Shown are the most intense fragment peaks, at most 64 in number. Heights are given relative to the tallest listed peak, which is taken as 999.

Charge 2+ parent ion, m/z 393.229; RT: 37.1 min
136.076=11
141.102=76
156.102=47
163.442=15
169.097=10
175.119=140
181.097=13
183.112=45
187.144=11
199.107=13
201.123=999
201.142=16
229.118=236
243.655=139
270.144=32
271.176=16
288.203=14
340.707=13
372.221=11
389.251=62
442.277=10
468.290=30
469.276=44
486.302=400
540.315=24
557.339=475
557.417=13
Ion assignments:
175.119,y1
288.203,y2
389.251,y3
486.302,y4
243.655,y4 2+
557.339,y5
229.118,b2
271.176,y2-NH3
372.221,y3-NH3
468.290,y4-H2O
469.276,y4-NH3
540.315,y5-NH3
201.123,a2
141.102,internal AP-CO
169.097,internal AP
181.097,internal PT-H2O
199.107,internal PT
270.144,internal APT
Matches:
* DIAPTLR (99%)
Modifications: none
Formula: C34H60N10O11
Intensity explained: 94%
Bonds covered: 5 of 6
Stretches of unproven order: D1-I2

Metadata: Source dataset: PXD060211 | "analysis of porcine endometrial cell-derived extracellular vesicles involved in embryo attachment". Derived from Sus scrofa domesticus. Sample details: strain: primary endometrial cells; material: extracellular vesicles from cell culture medium; medium: DMEM without fetal bovine serum. Digestion was done with trypsin. These spectra were measured on Q Exactive.